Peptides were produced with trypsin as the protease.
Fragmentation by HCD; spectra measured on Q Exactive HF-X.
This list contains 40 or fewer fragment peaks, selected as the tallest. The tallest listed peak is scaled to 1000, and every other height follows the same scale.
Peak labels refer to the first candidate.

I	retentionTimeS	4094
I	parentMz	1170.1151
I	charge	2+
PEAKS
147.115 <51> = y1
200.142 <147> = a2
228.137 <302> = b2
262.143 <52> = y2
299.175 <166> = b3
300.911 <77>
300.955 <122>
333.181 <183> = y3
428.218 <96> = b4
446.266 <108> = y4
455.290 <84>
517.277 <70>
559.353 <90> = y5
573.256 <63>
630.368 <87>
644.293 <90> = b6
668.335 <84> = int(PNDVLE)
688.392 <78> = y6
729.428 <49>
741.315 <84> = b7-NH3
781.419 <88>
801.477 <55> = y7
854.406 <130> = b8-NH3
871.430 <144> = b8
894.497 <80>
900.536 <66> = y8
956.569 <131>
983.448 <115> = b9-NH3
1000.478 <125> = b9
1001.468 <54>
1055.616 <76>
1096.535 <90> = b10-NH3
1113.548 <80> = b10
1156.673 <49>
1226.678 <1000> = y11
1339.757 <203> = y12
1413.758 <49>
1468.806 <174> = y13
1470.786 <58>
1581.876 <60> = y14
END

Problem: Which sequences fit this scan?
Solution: {"NLAETDNLEIPNDVLELIADK": "very strong"}
Likely also present: VIIEVTEAAEQTVGGIVLANNAK, charge 2, m/z 1170.16; its peaks: b4 455.290, y5 517.277, y6 630.368, y7 729.428, y10 956.569